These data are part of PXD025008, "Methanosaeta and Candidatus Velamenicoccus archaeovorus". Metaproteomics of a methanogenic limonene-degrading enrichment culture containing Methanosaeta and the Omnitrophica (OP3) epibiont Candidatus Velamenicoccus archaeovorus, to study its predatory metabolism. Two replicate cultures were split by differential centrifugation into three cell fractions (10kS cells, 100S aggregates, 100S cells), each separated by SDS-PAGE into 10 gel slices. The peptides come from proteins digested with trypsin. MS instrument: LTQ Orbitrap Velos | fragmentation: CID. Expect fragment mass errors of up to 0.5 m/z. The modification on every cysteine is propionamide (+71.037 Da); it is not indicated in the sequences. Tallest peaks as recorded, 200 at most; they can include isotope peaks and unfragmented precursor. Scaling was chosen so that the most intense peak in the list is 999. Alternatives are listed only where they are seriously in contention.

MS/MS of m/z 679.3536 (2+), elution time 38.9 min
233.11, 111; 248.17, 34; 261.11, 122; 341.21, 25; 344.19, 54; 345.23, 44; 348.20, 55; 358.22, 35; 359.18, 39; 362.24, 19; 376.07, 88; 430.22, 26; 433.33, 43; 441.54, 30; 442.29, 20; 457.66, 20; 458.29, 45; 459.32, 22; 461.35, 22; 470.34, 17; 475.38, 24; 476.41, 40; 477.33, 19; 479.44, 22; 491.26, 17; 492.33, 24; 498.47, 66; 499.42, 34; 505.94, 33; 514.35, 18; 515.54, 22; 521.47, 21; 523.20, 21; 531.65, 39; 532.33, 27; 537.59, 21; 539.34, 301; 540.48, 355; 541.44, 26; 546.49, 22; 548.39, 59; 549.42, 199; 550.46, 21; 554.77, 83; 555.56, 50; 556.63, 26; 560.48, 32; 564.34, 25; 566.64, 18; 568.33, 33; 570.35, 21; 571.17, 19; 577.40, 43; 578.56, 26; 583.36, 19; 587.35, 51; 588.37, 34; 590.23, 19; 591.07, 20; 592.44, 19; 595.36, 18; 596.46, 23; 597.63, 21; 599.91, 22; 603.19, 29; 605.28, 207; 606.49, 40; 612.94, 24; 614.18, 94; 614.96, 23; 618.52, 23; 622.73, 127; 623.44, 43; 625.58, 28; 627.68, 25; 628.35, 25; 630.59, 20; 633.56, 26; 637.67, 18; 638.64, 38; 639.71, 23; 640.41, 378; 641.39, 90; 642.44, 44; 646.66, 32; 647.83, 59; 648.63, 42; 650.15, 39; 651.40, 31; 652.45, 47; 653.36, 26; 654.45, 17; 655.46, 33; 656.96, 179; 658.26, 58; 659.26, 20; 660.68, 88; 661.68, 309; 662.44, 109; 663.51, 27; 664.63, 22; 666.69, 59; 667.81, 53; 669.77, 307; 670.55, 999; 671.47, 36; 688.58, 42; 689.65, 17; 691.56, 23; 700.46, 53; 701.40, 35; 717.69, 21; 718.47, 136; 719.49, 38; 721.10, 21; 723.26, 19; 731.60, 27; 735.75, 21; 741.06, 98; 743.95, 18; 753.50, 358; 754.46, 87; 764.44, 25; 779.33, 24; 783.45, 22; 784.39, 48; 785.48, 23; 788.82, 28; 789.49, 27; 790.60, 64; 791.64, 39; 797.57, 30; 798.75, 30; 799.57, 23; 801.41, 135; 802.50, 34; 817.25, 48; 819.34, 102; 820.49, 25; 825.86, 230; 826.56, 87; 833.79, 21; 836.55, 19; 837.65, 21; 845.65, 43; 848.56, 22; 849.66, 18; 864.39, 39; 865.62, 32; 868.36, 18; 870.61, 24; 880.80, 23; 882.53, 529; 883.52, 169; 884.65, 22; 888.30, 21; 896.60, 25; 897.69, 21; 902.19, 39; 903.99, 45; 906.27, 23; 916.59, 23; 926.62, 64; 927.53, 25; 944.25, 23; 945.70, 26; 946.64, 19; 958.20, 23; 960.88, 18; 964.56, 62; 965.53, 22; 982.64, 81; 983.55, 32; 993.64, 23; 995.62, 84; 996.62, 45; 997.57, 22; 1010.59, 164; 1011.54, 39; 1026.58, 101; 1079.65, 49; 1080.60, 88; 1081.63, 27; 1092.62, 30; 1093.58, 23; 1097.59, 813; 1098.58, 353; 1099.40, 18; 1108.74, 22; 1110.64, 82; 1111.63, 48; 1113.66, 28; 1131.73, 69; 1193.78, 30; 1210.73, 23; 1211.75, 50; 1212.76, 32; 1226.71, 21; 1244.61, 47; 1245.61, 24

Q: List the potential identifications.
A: IFSQELTYQTK - firm

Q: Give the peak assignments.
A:
m/z 248.17: y2+
m/z 539.34: y4+
m/z 640.41: y5+
m/z 753.50: y6+
m/z 882.53: y7+
m/z 1010.59: y8+
m/z 1097.59: y9+
m/z 549.42: y9++
m/z 261.11: b2+
m/z 348.20: b3+
m/z 476.41: b4+
m/z 605.28: b5+
m/z 718.47: b6+
m/z 819.34: b7+
m/z 982.64: b8+
m/z 1110.64: b9+
m/z 1211.75: b10+
m/z 1080.60: y9-NH3+
m/z 540.48: y9-H2O++
m/z 458.29: b4-H2O+
m/z 587.35: b5-H2O+
m/z 700.46: b6-H2O+
m/z 801.41: b7-H2O+
m/z 964.56: b8-H2O+
m/z 1092.62: b9-H2O+
m/z 233.11: a2+
m/z 670.55: p-H2O++
m/z 641.39: y5+ isotope
m/z 719.49: b6+ isotope
m/z 754.46: y6+ isotope
m/z 820.49: b7+ isotope
m/z 883.52: y7+ isotope
m/z 983.55: b8+ isotope
m/z 1011.54: y8+ isotope
m/z 1081.63: y9-NH3+ isotope
m/z 1098.58: y9+ isotope
m/z 1111.63: b9+ isotope
m/z 1212.76: b10+ isotope

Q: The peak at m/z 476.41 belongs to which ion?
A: m/z 476.41 is b4+: the first 4 residues (IFSQ), charge 1+.